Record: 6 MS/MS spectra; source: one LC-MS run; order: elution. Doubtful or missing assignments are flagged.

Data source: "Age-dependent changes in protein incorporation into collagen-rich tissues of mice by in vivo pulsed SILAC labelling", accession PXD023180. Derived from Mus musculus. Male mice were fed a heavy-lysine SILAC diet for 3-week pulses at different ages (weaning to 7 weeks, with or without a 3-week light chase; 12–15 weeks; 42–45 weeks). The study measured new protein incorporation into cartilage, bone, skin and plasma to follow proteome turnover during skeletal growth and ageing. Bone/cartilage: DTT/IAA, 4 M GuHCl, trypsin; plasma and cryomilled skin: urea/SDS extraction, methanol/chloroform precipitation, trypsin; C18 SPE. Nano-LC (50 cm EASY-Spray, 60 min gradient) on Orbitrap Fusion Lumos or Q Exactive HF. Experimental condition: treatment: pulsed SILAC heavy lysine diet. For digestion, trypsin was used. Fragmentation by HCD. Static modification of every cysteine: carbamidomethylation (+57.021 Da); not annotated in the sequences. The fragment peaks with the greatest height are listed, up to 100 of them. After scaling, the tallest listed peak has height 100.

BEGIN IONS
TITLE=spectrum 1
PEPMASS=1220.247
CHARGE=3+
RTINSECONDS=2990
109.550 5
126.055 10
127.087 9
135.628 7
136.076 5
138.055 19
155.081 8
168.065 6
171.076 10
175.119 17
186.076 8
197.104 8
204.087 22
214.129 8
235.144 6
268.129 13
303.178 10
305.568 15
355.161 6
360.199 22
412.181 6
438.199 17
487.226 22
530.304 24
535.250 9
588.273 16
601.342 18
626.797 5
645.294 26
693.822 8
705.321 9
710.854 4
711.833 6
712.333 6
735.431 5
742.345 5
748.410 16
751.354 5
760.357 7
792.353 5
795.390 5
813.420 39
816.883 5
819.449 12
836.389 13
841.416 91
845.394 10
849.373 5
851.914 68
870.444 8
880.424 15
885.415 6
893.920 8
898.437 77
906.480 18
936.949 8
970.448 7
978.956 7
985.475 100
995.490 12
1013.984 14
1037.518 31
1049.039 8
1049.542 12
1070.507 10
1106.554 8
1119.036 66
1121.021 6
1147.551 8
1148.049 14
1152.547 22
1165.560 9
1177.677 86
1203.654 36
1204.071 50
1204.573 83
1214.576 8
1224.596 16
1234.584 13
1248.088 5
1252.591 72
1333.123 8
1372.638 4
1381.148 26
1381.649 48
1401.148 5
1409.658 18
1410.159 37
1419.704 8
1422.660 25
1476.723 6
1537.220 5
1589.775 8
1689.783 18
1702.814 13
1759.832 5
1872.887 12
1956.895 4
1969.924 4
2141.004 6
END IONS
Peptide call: GRSGETGPVGPP[Oxidation]GSP[Oxidation]GPP[Oxidation]GPP[Oxidation]GP[Oxidation]P[Oxidation]GPGIDMSAFAGLGQR 0.70
Peak annotations: 175.12 (y1), 303.18 (y2), 360.20 (y3), 530.30 (y5), 601.34 (y6), 748.41 (y7), 819.45 (y8), 906.48 (y9), 1037.52 (y10), 1152.55 (y11), 1419.70 (y14), 1476.72 (y15), 1589.78 (y16), 795.39 (y16 2+), 1702.81 (y17), 851.91 (y17 2+), 1759.83 (y18), 880.42 (y18 2+), 1872.89 (y19), 936.95 (y19 2+), 985.48 (y20 2+), 1013.98 (y21 2+), 1070.51 (y22 2+), 1119.04 (y23 2+), 1147.55 (y24 2+), 1204.07 (y25 2+), 1381.15 (y29 2+), 1409.66 (y30 2+), 214.13 (b2), 487.23 (b5), 588.27 (b6), 645.29 (b7), 742.35 (b8), 841.42 (b9), 898.44 (b10), 995.49 (b11), 1165.56 (b13), 1252.59 (b14), 626.80 (b14 2+), 1422.66 (b16), 711.83 (b16 2+), 760.36 (b17 2+), 816.88 (b18 2+), 1689.78 (b19), 845.39 (b19 2+), 893.92 (b20 2+), 1956.90 (b22), 978.96 (b22 2+), 1372.64 (y29-NH3 2+), 1401.15 (y30-NH3 2+), 197.10 (b2-NH3), 1234.58 (b14-H2O), 751.35 (b17-H2O 2+), 836.39 (b19-H2O 2+), 885.42 (b20-NH3 2+), 970.45 (b22-NH3 2+), 813.42 (a9), 870.44 (a10), 1224.60 (a14), 1214.58 (precursor-NH3 3+), 127.09 (int GP-CO), 155.08 (int GP), 171.08 (int P[Oxidation]G), 268.13 (int GPP[Oxidation]), 355.16 (int PP[Oxidation]GS), 438.20 (int P[Oxidation]GPP[Oxidation]G), 535.25 (int P[Oxidation]GPP[Oxidation]GP), 712.33 (b16 2+ isotope), 1148.05 (y24 2+ isotope), 1204.57 (y25 2+ isotope), 1381.65 (y29 2+ isotope), 1410.16 (y30 2+ isotope)

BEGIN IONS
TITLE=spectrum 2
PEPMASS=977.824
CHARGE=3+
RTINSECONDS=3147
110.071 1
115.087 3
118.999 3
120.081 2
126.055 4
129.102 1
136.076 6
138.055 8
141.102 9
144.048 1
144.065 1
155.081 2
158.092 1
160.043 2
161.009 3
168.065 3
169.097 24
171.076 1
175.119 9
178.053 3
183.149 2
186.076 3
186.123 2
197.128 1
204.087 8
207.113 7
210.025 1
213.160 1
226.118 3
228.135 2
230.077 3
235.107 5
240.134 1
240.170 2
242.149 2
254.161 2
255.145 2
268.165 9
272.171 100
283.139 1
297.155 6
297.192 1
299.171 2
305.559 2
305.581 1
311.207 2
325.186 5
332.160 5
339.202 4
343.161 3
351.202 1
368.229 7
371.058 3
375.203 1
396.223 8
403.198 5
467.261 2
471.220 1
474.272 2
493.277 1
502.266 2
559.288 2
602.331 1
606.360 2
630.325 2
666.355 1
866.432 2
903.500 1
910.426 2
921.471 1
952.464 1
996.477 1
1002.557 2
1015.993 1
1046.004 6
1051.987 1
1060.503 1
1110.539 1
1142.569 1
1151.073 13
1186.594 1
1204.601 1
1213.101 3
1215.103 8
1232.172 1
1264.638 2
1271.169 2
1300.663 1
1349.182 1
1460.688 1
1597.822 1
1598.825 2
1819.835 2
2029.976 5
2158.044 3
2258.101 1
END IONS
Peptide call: AYPAVGAPIPFDEILYNRQQHYDPR selected as M+1 0.90
Peak annotations: 175.12 (y1), 272.17 (y2), 866.43 (y13 2+), 1046.00 (y16 2+), 1151.07 (y18 2+), 1186.59 (y19 2+), 1215.10 (y20 2+), 1264.64 (y21 2+), 235.11 (b2), 332.16 (b3), 403.20 (b4), 502.27 (b5), 559.29 (b6), 630.33 (b7), 158.09 (y1-NH3), 254.16 (y2-H2O), 255.15 (y2-NH3), 1142.57 (y18-NH3 2+), 207.11 (a2), 375.20 (a4), 474.27 (a5), 602.33 (a7), 141.10 (int PA-CO), 169.10 (int PA), 226.12 (int GAP), 228.14 (int AVG), 268.17 (int PAV), 299.17 (int AVGA), 325.19 (int PAVG), 339.20 (int GAPI), 396.22 (int PAVGA), 493.28 (int PAVGAP), 110.07 (immonium H), 120.08 (immonium F), 136.08 (immonium Y)

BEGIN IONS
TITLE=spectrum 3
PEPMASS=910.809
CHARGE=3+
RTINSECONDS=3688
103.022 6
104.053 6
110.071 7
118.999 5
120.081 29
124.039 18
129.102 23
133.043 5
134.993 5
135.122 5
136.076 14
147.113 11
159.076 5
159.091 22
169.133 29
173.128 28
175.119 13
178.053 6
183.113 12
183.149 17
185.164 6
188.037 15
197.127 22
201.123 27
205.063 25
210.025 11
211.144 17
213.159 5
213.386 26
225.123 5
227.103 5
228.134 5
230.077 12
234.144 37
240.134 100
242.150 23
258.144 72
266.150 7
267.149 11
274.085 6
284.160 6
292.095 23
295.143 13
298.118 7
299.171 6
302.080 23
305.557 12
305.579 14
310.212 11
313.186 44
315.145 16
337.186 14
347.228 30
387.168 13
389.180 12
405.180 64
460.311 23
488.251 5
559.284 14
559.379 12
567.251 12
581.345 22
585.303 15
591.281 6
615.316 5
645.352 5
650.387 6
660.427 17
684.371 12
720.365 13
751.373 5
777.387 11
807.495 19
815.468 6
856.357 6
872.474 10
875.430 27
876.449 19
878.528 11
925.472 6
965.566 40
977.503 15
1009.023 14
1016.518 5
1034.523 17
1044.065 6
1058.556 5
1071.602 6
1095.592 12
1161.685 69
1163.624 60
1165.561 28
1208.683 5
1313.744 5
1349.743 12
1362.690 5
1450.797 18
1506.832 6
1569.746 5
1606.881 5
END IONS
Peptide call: LSGM[Oxidation]PLVSAN[Deamidated]HGVTGMPVSAFTVILSK 0.95
Peak annotations: 147.11 (y1), 234.14 (y2), 347.23 (y3), 460.31 (y4), 559.38 (y5), 660.43 (y6), 807.50 (y7), 878.53 (y8), 965.57 (y9), 1161.69 (y11), 581.35 (y11 2+), 1349.74 (y13), 1450.80 (y14), 1606.88 (y16), 872.47 (y17 2+), 1009.02 (y20 2+), 1058.56 (y21 2+), 1163.62 (y23 2+), 201.12 (b2), 258.14 (b3), 405.18 (b4), 615.32 (b6), 591.28 (b12 2+), 1569.75 (b16), 129.10 (y1-H2O), 183.11 (b2-H2O), 240.13 (b3-H2O), 387.17 (b4-H2O), 650.39 (b7-CH4SO), 173.13 (a2), 159.08 (int SA), 169.13 (int PV-CO), 183.15 (int PL-CO), 185.16 (int LV-CO), 197.13 (int PV), 205.06 (int GM[Oxidation]), 211.14 (int PL), 213.16 (int LV), 266.15 (int PVS-H2O), 274.09 (int SGM[Oxidation]-H2O), 284.16 (int PVS), 292.10 (int SGM[Oxidation]), 310.21 (int PLV), 104.05 (immonium M), 110.07 (immonium H), 120.08 (immonium F)

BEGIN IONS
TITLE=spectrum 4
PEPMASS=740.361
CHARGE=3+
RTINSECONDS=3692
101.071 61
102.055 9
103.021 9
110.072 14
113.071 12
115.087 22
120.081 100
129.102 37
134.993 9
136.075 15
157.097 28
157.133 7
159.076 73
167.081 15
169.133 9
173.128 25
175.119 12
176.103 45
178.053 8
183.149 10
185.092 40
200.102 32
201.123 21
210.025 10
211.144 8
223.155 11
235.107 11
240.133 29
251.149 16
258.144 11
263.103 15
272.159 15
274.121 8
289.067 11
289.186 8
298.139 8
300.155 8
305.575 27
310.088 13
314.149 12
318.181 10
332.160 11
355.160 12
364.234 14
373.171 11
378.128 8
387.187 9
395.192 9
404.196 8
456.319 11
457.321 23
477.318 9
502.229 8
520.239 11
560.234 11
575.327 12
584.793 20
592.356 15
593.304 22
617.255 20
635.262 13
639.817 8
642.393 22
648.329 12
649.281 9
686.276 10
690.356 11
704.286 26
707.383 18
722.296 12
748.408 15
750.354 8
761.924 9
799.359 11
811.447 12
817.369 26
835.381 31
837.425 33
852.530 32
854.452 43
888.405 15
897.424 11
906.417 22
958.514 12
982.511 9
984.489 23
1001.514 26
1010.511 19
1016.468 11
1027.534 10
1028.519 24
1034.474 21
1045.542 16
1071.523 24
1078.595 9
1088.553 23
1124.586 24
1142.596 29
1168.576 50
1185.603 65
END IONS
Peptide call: EKDFDSLAQPSFFDRFIR[Deamidated] 0.90
Peak annotations: 176.10 (y1), 289.19 (y2), 592.36 (y4), 707.38 (y5), 854.45 (y6), 1001.51 (y7), 1088.55 (y8), 1185.60 (y9), 593.30 (y9 2+), 258.14 (b2), 373.17 (b3), 520.24 (b4), 635.26 (b5), 722.30 (b6), 835.38 (b7), 906.42 (b8), 1034.47 (b9), 159.08 (y1-NH3), 272.16 (y2-NH3), 575.33 (y4-NH3), 690.36 (y5-NH3), 837.43 (y6-NH3), 984.49 (y7-NH3), 1071.52 (y8-NH3), 1168.58 (y9-NH3), 584.79 (y9-NH3 2+), 648.33 (y10-H2O 2+), 240.13 (b2-H2O), 355.16 (b3-H2O), 502.23 (b4-H2O), 617.26 (b5-H2O), 704.29 (b6-H2O), 817.37 (b7-H2O), 888.41 (b8-H2O), 1016.47 (b9-H2O), 102.06 (a1), 157.10 (int PS-CO), 167.08 (int PS-H2O), 173.13 (int SL-CO), 185.09 (int PS), 200.10 (int AQ), 201.12 (int SL), 235.11 (int SF), 263.10 (int DF), 314.15 (int PSF-H2O), 332.16 (int PSF), 378.13 (int DFD), 387.19 (int DSLA), 750.35 (int PSFFDR), 101.07 (immonium Q), 120.08 (immonium F)

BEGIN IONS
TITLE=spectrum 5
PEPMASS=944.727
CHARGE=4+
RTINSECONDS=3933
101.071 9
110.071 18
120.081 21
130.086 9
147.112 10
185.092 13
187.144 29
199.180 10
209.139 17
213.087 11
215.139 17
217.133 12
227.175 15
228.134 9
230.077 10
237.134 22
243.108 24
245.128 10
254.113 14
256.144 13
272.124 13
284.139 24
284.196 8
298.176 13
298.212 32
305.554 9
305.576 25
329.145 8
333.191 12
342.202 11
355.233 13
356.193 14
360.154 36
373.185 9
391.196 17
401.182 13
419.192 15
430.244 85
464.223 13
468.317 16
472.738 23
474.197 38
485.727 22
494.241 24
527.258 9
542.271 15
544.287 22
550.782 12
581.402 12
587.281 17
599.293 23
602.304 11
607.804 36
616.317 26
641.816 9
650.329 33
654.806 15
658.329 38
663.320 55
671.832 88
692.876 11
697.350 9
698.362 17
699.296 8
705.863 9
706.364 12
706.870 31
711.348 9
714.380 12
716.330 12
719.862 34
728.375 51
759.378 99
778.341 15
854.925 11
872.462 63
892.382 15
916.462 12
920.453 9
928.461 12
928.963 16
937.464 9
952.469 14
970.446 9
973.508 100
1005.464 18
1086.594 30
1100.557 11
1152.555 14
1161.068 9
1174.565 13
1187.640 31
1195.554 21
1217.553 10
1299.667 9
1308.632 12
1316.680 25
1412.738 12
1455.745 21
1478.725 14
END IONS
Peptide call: HVHLDNNR[Deamidated]LNQLPSSFPFDNLETLTLTNNPWK 0.80
Peak annotations: 147.11 (y1), 333.19 (y2), 430.24 (y3), 544.29 (y4), 658.33 (y5), 759.38 (y6), 872.46 (y7), 973.51 (y8), 1086.59 (y9), 1187.64 (y10), 1316.68 (y11), 1161.07 (y20 2+), 237.13 (b2), 602.30 (b5), 494.24 (b8 2+), 1100.56 (b9), 550.78 (b9 2+), 607.80 (b10 2+), 671.83 (b11 2+), 1455.75 (b12), 728.38 (b12 2+), 937.46 (b16 2+), 130.09 (y1-NH3), 527.26 (y4-NH3), 1299.67 (y11-NH3), 650.33 (y11-NH3 2+), 1412.74 (y12-NH3), 706.87 (y12-NH3 2+), 1152.56 (y20-NH3 2+), 970.45 (b8-NH3), 485.73 (b8-NH3 2+), 542.27 (b9-NH3 2+), 599.29 (b10-NH3 2+), 663.32 (b11-NH3 2+), 719.86 (b12-NH3 2+), 854.93 (b15-H2O 2+), 928.46 (b16-H2O 2+), 209.14 (a2), 185.09 (int PS), 187.14 (int TL-CO), 215.14 (int TL), 217.13 (int FP-CO), 228.13 (int LN), 230.08 (int DN), 243.11 (int NQ), 245.13 (int FP), 254.11 (int PSS-H2O), 256.14 (int PW-CO), 272.12 (int PSS), 284.14 (int PW), 298.18 (int LPS), 356.19 (int LNQ), 360.15 (int PFD), 419.19 (int PSSF), 474.20 (int PFDN), 587.28 (int PFDNL), 101.07 (immonium Q), 110.07 (immonium H), 120.08 (immonium F), 928.96 (b16-H2O 2+ isotope)

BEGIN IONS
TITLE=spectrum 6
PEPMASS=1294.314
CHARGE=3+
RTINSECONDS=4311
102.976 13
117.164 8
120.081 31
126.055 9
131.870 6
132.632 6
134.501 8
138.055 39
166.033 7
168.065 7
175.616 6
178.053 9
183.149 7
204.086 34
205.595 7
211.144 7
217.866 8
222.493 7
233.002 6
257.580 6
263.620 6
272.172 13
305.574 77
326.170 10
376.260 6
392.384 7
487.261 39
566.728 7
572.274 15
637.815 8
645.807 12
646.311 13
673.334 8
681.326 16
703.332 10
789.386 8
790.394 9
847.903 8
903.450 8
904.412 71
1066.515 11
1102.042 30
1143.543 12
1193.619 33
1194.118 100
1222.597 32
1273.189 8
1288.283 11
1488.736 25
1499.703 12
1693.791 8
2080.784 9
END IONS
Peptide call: HPP[Oxidation]LAAADDPAAFAMLAPLDALGHNYGVYTVTDQSPR selected as M+2 0.45; else HP[Oxidation]PLAAADDPAAFAMLAPLDALGHNYGVYTVTDQSPR selected as M+2 0.45
Too few site-determining ions to place the modification firmly.
Peak annotations (first sequence): 272.17 (y2), 487.26 (y4), 703.33 (y6), 903.45 (y8), 1066.52 (y9), 1222.60 (y11), 1499.70 (y13), 1693.79 (y15), 1102.04 (y20 2+), 789.39 (b8), 904.41 (b9), 1143.54 (b12), 572.27 (b12 2+), 645.81 (b13 2+), 681.33 (b14 2+), 1488.74 (b29 2+), 183.15 (int PL-CO), 211.14 (int PL), 326.17 (int PLD), 120.08 (immonium F), 646.31 (b13 2+ isotope), 790.39 (b8 isotope)